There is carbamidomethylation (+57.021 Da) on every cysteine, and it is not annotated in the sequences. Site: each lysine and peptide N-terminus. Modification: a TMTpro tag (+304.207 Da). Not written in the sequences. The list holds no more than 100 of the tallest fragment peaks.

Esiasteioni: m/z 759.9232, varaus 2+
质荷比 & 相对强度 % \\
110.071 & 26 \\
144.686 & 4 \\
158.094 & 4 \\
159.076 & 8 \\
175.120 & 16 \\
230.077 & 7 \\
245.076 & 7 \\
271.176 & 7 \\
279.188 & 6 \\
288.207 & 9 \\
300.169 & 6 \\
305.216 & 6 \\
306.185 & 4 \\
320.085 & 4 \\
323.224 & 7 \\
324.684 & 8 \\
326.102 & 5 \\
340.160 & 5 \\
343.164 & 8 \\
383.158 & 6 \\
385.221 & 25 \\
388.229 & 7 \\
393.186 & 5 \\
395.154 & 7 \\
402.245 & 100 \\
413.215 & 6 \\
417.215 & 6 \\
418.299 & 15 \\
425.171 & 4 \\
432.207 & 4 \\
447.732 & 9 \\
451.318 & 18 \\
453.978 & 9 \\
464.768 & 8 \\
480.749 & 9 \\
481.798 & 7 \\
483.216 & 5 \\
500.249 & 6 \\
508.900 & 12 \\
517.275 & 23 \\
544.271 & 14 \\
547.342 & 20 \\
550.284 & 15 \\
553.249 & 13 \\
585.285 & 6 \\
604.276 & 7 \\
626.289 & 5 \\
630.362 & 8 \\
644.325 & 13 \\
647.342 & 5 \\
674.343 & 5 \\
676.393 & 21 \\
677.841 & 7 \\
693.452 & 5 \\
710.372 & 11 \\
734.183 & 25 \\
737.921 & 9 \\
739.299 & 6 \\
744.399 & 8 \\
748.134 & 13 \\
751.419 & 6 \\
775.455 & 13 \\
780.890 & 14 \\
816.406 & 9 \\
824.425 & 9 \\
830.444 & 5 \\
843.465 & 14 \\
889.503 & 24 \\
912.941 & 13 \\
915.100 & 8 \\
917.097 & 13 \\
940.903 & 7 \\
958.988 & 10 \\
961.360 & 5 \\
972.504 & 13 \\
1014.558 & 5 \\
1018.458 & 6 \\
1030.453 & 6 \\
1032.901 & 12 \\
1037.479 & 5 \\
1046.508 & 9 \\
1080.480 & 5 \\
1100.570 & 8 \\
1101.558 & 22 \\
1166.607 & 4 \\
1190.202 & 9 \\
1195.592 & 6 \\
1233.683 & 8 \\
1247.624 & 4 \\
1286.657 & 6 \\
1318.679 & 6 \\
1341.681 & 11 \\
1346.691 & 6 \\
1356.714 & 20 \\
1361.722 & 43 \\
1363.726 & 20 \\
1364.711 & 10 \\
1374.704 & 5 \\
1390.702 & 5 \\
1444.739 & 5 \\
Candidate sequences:
* LEEVNLN(+0.98)NIR: 99%
Chemical formula: C59[13C]7H112N16[15N]2O22
Mass error: -3.7 ppm
Explained intensity: 35%
Bond coverage: 9 of 9
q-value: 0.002
Species: Homo sapiens
Fragment assignments:
y1 +R	175.120
y2 +I	288.207
y3 +N	402.245
y4 +N(+0.98)	517.275
y5 +L	630.362
y6 +N	744.399
y7 +V	843.465
y8 +E	972.504
y9 +E	1101.558
b1 +L	418.299
b2 +E	547.342
b3 +E	676.393
b4 +V	775.455
b5 +N	889.503
y1-NH3	158.094
y2-NH3	271.176
y3-NH3	385.221
y4-NH3	500.249
b7-NH3	1100.570
prec-NH3++	751.419
int. EVN	343.164
intact tag	305.216

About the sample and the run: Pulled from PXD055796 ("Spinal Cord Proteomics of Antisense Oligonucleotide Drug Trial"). The origin of the sample is Homo sapiens. The peptides come from proteins digested with trypsin. Peptides were fragmented with HCD and the spectra were recorded on Orbitrap Astral.